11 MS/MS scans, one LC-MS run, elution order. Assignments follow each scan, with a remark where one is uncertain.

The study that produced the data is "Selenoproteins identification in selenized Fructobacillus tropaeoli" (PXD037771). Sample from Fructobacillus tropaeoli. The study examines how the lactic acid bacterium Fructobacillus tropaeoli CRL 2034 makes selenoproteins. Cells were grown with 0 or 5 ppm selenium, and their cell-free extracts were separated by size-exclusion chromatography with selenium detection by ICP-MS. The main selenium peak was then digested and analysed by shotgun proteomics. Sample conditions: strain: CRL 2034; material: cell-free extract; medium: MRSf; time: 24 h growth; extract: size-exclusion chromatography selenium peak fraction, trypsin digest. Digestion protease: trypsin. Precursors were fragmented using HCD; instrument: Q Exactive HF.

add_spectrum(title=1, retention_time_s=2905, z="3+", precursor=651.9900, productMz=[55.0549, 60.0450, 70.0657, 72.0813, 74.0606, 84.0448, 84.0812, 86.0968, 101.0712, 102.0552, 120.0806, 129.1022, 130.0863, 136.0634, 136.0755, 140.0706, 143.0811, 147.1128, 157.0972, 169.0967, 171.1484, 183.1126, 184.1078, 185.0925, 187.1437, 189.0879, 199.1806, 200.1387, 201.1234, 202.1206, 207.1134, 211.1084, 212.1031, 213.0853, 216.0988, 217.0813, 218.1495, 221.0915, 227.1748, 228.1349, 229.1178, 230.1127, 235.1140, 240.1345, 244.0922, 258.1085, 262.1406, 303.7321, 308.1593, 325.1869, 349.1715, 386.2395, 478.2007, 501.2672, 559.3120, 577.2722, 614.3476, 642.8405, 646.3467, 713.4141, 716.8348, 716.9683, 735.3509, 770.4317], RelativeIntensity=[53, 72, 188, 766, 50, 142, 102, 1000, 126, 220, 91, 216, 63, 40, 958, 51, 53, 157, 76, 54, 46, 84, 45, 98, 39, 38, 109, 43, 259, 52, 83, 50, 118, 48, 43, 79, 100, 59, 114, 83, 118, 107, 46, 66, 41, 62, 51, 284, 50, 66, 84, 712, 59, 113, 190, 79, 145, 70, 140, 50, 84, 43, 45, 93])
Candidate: EVPHDQVSEYGVIDPAAK (confidence 0.90)
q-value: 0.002
Marked peaks: [(60.0450, "immonium S"), (70.0657, "immonium P"), (72.0813, "immonium V"), (74.0606, "y1²⁺"), (84.0448, "immonium E-H2O"), (84.0812, "immonium K-NH3"), (86.0968, "immonium L/I"), (101.0712, "immonium Q"), (102.0552, "a1"), (129.1022, "y1-H2O"), (130.0863, "y1-NH3"), (136.0755, "immonium Y"), (143.0811, "int AA"), (147.1128, "y1"), (157.0972, "int GV"), (169.0967, "int PA"), (185.0925, "int DP-CO"), (189.0879, "int SE-CO"), (200.1387, "y2-H2O"), (201.1234, "a2"), (211.1084, "b2-H2O"), (213.0853, "int DP"), (216.0988, "int DQ-CO"), (217.0813, "int SE"), (218.1495, "y2"), (221.0915, "int YG"), (228.1349, "int QV"), (229.1178, "b2"), (240.1345, "int PAA"), (244.0922, "int DQ"), (308.1593, "b3-H2O"), (386.2395, "y4"), (478.2007, "int PHDQ"), (501.2672, "y5"), (577.2722, "int PHDQV"), (614.3476, "y6"), (713.4141, "y7"), (770.4317, "y8")]

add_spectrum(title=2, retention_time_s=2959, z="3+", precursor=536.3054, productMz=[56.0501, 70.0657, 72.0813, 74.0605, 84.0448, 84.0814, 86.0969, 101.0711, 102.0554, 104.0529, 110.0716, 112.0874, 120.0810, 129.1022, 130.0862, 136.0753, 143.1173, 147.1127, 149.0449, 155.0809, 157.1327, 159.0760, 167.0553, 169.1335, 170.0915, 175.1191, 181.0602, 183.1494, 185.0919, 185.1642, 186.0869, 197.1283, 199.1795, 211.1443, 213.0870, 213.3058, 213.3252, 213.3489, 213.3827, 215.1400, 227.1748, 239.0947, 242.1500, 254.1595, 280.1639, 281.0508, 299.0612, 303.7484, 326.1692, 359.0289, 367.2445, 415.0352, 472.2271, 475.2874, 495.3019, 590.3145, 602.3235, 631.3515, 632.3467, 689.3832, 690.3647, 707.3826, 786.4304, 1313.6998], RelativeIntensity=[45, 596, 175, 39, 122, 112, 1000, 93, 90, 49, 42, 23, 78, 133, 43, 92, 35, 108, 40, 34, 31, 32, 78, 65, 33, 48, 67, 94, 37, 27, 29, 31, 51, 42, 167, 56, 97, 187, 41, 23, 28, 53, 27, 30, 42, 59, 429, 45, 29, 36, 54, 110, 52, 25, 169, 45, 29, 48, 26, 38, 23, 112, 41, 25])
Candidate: RPLQPDLPVDQSIK at M+1 (confidence 0.99)
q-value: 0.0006
Marked peaks: [(70.0657, "immonium P"), (72.0813, "immonium V"), (74.0605, "y1²⁺"), (84.0448, "immonium Q-NH3"), (84.0814, "immonium K-NH3"), (86.0969, "immonium L/I"), (101.0711, "immonium Q"), (112.0874, "immonium R-NH3"), (129.1022, "y1-H2O"), (130.0862, "y1-NH3"), (147.1127, "y1"), (169.1335, "int PV-CO"), (175.1191, "b3-H2O²⁺"), (183.1494, "int PL-CO"), (185.0919, "int PD-CO"), (197.1283, "int PV"), (211.1443, "int PL"), (213.0870, "int PD"), (242.1500, "int LQ"), (254.1595, "b2"), (326.1692, "int PDL"), (367.2445, "b3"), (475.2874, "y4"), (495.3019, "b4"), (590.3145, "y5"), (689.3832, "y6"), (707.3826, "b6"), (786.4304, "y7")]

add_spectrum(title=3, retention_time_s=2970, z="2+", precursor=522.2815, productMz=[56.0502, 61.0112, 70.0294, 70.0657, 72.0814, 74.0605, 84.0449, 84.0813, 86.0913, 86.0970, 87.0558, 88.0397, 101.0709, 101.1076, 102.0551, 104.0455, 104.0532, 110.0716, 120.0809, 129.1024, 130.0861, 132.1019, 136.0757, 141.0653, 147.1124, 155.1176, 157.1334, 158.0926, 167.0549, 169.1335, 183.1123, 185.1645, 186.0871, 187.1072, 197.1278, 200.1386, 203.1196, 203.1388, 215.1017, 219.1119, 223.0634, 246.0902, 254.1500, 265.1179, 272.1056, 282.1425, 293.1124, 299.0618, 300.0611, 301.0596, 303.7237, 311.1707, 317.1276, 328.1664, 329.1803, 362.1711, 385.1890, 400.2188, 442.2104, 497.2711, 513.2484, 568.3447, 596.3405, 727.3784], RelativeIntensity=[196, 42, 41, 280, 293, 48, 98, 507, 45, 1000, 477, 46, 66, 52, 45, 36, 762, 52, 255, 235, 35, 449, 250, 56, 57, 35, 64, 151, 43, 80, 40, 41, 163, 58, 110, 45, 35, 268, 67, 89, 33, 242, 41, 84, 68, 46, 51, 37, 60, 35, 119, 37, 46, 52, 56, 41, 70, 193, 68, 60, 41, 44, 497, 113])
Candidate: KAEAPVMNAL (confidence 0.99)
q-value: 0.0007
Marked peaks: [(70.0657, "immonium P"), (72.0814, "immonium V"), (84.0449, "immonium E-H2O"), (84.0813, "immonium K-NH3"), (86.0970, "immonium L/I"), (87.0558, "immonium N"), (101.1076, "a1"), (102.0551, "immonium E"), (104.0532, "immonium M"), (132.1019, "y1"), (158.0926, "int NA-CO"), (169.1335, "int PV-CO"), (183.1123, "b2-NH3"), (186.0871, "int NA"), (197.1278, "int PV"), (200.1386, "b2"), (203.1388, "y2"), (246.0902, "int MN"), (311.1707, "b3-H2O"), (317.1276, "int MNA"), (328.1664, "int PVM"), (329.1803, "b3"), (400.2188, "b4"), (442.2104, "int PVMN"), (497.2711, "b5"), (513.2484, "int PVMNA"), (568.3447, "a6"), (596.3405, "b6"), (727.3784, "b7")]

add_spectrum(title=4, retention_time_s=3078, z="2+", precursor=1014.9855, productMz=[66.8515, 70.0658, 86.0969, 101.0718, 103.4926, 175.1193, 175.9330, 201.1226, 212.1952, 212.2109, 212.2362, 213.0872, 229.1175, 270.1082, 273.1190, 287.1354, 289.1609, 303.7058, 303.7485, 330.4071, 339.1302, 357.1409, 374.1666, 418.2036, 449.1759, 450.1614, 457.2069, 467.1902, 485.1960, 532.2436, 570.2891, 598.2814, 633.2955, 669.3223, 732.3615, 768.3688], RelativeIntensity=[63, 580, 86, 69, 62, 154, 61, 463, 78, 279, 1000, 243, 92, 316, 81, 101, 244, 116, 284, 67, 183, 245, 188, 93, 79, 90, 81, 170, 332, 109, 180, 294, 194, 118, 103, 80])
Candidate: DIPDGSQIAVANDVTNENR at M+1 (confidence 0.90)
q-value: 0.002
Marked peaks: [(70.0658, "immonium P"), (86.0969, "immonium L/I"), (101.0718, "immonium Q"), (175.1193, "y1"), (201.1226, "a2"), (229.1175, "b2"), (270.1082, "int PDG"), (273.1190, "int GSQ"), (289.1609, "y2"), (357.1409, "int PDGS"), (418.2036, "y3"), (485.1960, "int PDGSQ"), (532.2436, "y4"), (598.2814, "int PDGSQI"), (633.2955, "y5"), (732.3615, "y6")]

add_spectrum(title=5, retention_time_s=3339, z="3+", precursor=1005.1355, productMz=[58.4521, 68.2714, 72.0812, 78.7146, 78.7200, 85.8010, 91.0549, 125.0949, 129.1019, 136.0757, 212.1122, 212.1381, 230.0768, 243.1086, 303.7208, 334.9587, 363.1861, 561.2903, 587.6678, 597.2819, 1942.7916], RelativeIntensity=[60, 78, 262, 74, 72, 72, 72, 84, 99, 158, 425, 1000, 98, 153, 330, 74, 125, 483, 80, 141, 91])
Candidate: NQVSDHLQGQGVMYEGVSYQMVPTSEK at M+2 (confidence 0.60); alternatively something else (confidence 0.40)
Marked peaks: [(72.0812, "immonium V"), (129.1019, "y1-H2O"), (136.0757, "immonium Y"), (243.1086, "b2"), (363.1861, "y3"), (561.2903, "y5")]

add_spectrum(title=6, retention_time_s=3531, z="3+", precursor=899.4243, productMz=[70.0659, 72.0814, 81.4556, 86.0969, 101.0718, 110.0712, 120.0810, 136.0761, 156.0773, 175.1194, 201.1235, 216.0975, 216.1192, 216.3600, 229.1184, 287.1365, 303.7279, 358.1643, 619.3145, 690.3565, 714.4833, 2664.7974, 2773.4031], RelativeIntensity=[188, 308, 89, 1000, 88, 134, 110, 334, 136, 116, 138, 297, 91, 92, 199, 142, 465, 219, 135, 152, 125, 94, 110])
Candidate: IDELEGERDQVNESIMFAQSAASR at M+1 (confidence 0.45); alternatively IDELEGERDQVN(deam)ESIMFAQSAASR (confidence 0.10); alternatively something else (confidence 0.45)
A deamidated peptide is hard to tell from a heavier isotope of the unmodified one.
Marked peaks, taking the likeliest candidate: [(72.0814, "immonium V"), (86.0969, "immonium L/I"), (101.0718, "immonium Q"), (120.0810, "immonium F"), (175.1194, "y1"), (201.1235, "a2"), (216.0975, "int QS"), (229.1184, "b2"), (287.1365, "int AQS"), (358.1643, "b3"), (619.3145, "y6"), (690.3565, "y7")]

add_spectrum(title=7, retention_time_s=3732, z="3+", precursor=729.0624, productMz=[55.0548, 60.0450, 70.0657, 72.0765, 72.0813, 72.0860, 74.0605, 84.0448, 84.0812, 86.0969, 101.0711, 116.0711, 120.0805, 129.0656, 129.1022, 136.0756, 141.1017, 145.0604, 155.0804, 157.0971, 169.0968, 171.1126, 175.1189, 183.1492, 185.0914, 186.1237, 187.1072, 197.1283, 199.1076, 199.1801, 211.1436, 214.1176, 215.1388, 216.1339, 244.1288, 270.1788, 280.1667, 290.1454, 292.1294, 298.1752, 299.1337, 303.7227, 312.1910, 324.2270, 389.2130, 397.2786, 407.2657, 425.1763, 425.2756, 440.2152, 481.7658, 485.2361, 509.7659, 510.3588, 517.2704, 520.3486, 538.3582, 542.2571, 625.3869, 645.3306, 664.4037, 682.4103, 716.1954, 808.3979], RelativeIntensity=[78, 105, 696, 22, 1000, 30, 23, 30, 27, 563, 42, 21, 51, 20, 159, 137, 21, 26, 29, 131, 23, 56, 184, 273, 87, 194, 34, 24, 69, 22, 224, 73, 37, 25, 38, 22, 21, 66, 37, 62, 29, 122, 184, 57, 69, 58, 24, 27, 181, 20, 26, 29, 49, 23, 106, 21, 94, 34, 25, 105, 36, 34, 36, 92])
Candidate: TPLIISGPGSGVSPLYQQVDR at M+1 (confidence 0.99)
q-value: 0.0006
Marked peaks: [(60.0450, "immonium S"), (70.0657, "immonium P"), (72.0813, "immonium V"), (74.0605, "a1"), (84.0448, "immonium Q-NH3"), (86.0969, "immonium L/I"), (101.0711, "immonium Q"), (129.1022, "int GV-CO"), (136.0756, "immonium Y"), (145.0604, "int SG"), (155.0804, "int GP"), (157.0971, "int GV"), (169.0968, "int VS-H2O"), (171.1126, "a2"), (175.1189, "y1"), (183.1492, "int PL-CO"), (185.0914, "int SP"), (187.1072, "int VS"), (199.1076, "b2"), (211.1436, "int PL"), (244.1288, "int SGV"), (280.1667, "int SPL-H2O"), (290.1454, "y2"), (292.1294, "int YQ"), (298.1752, "int SPL"), (299.1337, "int SGPG"), (312.1910, "b3"), (324.2270, "int PLI"), (389.2130, "y3"), (397.2786, "a4"), (407.2657, "b4-H2O"), (425.2756, "b4"), (485.2361, "int PGSGVS"), (509.7659, "y8²⁺"), (517.2704, "y4"), (520.3486, "b5-H2O"), (538.3582, "b5"), (625.3869, "b6"), (645.3306, "y5"), (664.4037, "b7-H2O"), (682.4103, "b7"), (808.3979, "y6")]

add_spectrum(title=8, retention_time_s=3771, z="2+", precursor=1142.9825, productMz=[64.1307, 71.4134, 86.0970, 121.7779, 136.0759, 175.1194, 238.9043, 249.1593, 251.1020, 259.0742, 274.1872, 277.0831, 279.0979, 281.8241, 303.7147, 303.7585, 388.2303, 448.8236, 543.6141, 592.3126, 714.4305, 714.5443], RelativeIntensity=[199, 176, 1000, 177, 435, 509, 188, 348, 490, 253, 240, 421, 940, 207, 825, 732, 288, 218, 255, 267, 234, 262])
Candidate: DYIEM(ox)FGDDYNTPDGFNVR at M+1 (confidence 0.60); alternatively something else (confidence 0.40)
Marked peaks: [(86.0970, "immonium L/I"), (136.0759, "immonium Y"), (175.1194, "y1"), (251.1020, "a2"), (259.0742, "int EM(ox)-H2O"), (274.1872, "y2"), (277.0831, "int EM(ox)"), (279.0979, "b2"), (388.2303, "y3")]

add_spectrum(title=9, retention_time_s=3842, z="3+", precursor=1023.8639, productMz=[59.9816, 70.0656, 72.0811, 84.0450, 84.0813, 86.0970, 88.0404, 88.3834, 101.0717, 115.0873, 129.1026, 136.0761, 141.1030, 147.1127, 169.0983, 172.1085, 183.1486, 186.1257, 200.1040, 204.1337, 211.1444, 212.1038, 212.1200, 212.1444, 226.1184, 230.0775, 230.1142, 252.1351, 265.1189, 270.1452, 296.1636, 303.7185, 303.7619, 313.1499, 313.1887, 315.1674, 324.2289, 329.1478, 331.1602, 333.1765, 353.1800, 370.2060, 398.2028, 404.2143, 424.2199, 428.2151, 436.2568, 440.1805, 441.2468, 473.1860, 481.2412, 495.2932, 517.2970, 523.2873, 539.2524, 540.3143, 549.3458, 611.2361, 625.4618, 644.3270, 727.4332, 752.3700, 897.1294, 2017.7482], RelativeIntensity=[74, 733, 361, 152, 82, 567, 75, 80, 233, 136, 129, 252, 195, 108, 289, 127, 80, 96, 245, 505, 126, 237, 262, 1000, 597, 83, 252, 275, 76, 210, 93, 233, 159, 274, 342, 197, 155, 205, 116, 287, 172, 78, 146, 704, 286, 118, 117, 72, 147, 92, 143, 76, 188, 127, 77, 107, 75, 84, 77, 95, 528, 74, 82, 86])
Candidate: QAIGAVDNVIIEDDPATQTYPQPLLAEGK at M+3 (confidence 0.90)
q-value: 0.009
Marked peaks: [(70.0656, "immonium P"), (72.0811, "immonium V"), (84.0450, "immonium E-H2O"), (84.0813, "immonium K-NH3"), (86.0970, "immonium L/I"), (88.0404, "immonium D"), (101.0717, "a1"), (129.1026, "y1-H2O"), (136.0761, "immonium Y"), (141.1030, "int PA-CO"), (147.1127, "y1"), (169.0983, "int PA"), (172.1085, "a2"), (183.1486, "int PL-CO"), (200.1040, "b2"), (204.1337, "y2"), (211.1444, "int PL"), (212.1038, "int TQ-H2O"), (226.1184, "int PQ"), (230.0775, "int DN"), (230.1142, "int TQ"), (252.1351, "int PAT-H2O"), (265.1189, "int TY"), (270.1452, "int PAT"), (296.1636, "b3-NH3"), (313.1499, "int TQT-H2O"), (313.1887, "b3"), (315.1674, "y3-H2O"), (324.2289, "int PLL"), (329.1478, "int VDN"), (331.1602, "int TQT"), (333.1765, "y3"), (353.1800, "b4-NH3"), (370.2060, "b4"), (398.2028, "int PATQ"), (404.2143, "y4"), (424.2199, "b5-NH3"), (428.2151, "int VDNV"), (436.2568, "int PQPL"), (441.2468, "b5"), (473.1860, "int IEDD"), (517.2970, "y5"), (523.2873, "b6-NH3"), (540.3143, "b6"), (727.4332, "y7")]

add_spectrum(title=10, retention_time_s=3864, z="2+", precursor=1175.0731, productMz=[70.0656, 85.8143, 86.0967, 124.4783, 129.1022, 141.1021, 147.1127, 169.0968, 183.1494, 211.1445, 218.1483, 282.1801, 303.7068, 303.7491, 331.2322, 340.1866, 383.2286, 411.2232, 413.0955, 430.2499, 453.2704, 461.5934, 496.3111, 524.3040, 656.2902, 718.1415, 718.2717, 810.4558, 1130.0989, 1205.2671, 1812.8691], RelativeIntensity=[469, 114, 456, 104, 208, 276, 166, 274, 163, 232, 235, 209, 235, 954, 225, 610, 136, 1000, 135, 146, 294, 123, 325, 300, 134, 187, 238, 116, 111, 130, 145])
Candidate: APLEIYESDTMGPQAADDLLAK at M+1 (confidence 0.90)
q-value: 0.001
Marked peaks: [(70.0656, "immonium P"), (86.0967, "immonium L/I"), (129.1022, "y1-H2O"), (141.1021, "a2"), (147.1127, "y1"), (169.0968, "b2"), (183.1494, "int PL-CO"), (211.1445, "int PL"), (218.1483, "y2"), (282.1801, "b3"), (331.2322, "y3"), (340.1866, "int PLE"), (383.2286, "a4"), (411.2232, "b4"), (453.2704, "int PLEI"), (496.3111, "a5"), (524.3040, "b5")]

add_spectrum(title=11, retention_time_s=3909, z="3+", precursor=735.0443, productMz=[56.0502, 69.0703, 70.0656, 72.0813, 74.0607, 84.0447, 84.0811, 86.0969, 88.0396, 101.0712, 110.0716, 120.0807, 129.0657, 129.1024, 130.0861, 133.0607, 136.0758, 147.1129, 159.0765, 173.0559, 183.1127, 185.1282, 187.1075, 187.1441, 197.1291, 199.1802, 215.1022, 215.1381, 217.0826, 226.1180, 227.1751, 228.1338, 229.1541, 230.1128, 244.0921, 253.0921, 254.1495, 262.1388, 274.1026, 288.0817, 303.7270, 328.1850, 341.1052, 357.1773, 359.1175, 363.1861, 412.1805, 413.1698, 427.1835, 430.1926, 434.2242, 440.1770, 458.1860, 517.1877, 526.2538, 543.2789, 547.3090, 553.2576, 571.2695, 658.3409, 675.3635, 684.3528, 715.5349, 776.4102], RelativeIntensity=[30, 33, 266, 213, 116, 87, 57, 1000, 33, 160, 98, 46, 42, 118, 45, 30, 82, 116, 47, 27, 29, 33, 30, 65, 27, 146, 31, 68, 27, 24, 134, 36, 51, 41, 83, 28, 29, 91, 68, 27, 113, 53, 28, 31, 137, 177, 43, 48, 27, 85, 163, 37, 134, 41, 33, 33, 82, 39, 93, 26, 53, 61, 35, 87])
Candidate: AGDDVIIITGDQDLTQLATDK at M+1 (confidence 0.99)
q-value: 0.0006
Marked peaks: [(72.0813, "immonium V"), (74.0607, "y1²⁺"), (84.0447, "immonium Q-NH3"), (84.0811, "immonium K-NH3"), (86.0969, "immonium L/I"), (88.0396, "immonium D"), (101.0712, "a2"), (129.0657, "b2"), (129.1024, "y1-H2O"), (130.0861, "y1-NH3"), (147.1129, "y1"), (159.0765, "int TG"), (173.0559, "int GD"), (185.1282, "int LA"), (187.1075, "int DV-CO"), (187.1441, "int IT-CO"), (197.1291, "int IT-H2O"), (199.1802, "int II-CO"), (215.1022, "int DV"), (215.1381, "int IT"), (217.0826, "int TD"), (227.1751, "int II"), (230.1128, "int TQ"), (244.0921, "b3"), (262.1388, "y2"), (274.1026, "int TGD"), (288.0817, "int GDD"), (328.1850, "int DVI"), (341.1052, "b4-H2O"), (357.1773, "int QDL"), (359.1175, "b4"), (363.1861, "y3"), (430.1926, "a5"), (434.2242, "y4"), (440.1770, "b5-H2O"), (458.1860, "b5"), (543.2789, "a6"), (547.3090, "y5"), (553.2576, "b6-H2O"), (571.2695, "b6"), (658.3409, "y6-NH3"), (675.3635, "y6"), (684.3528, "b7"), (776.4102, "y7")]